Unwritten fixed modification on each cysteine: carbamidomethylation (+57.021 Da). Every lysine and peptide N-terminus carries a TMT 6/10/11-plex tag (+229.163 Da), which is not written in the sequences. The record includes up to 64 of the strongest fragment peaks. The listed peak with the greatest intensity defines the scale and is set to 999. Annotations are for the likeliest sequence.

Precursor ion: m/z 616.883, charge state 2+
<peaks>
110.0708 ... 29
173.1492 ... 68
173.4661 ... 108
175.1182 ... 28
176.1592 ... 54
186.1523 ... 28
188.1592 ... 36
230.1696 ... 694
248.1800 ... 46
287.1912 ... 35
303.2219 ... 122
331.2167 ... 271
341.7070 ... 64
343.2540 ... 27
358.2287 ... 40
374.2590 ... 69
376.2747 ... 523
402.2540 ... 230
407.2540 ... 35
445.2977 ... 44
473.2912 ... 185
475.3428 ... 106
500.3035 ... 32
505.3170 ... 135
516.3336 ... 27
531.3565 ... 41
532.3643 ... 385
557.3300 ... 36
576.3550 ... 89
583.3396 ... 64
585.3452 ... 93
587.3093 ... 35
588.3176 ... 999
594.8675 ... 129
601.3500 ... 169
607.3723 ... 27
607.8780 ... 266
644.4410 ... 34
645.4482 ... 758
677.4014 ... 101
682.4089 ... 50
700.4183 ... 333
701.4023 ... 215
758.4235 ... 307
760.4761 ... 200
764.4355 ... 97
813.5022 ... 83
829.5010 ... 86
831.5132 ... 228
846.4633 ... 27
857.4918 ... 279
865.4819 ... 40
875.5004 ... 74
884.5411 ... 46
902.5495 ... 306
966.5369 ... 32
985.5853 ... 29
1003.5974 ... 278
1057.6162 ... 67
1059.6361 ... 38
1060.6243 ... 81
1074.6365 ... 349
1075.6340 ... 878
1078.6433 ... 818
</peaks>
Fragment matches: y1 (376.2747), y2 (475.3428), y3 (532.3643), y4 (645.4482), y5 (760.4761), y6 (831.5132), y7 (902.5495), b1 (331.2167), b2 (402.2540), b3 (473.2912), b4 (588.3176), b5 (701.4023), b6 (758.4235), b7 (857.4918), y6-H2O (813.5022), y6-H2O++ (407.2540), y7-H2O (884.5411), a1 (303.2219), a2 (374.2590), a3 (445.2977), a7 (829.5010), precursor-H2O++ (607.8780), tag ion (230.1696)
What it could be:
1. TAADLGVK - confident
Elemental formula: C49[13C]8H99N11[15N]2O16
Share of listed intensity explained: 57%
Backbone bonds with an ion: 7 of 7
Protein: NADH:flavin oxidoreductase/NADH oxidase N-terminal domain-containing protein (CTHT_0052870, G0SDS9)
Residues: 394-401
Protein's organism: Chaetomium thermophilum
Precursor neutral mass: 1231.751 Da
Residues the ladder does not order: none
Likely interfering peptide: AAGATVIATTSTAEK (3+, m/z 617.36): b4 (500.3035), y2 (505.3170), y3 (576.3550), b5 (601.3500), y4 (677.4014), b6 (700.4183), y5 (764.4355), y6 (865.4819), b9 (985.5853)

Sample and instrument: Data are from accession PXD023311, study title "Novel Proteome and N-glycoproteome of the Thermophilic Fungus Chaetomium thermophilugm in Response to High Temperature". Biological source: Thermochaetoides thermophila. Sample details: strain: CGMCC 3.17990; material: mycelium; medium: CCM medium; time: 3 days growth; temperature: 30, 50 and 55 °C mixed in one TMT set; fraction: 5. Proteolysis was carried out with trypsin. Which instrument and fragmentation? Q Exactive Plus and HCD.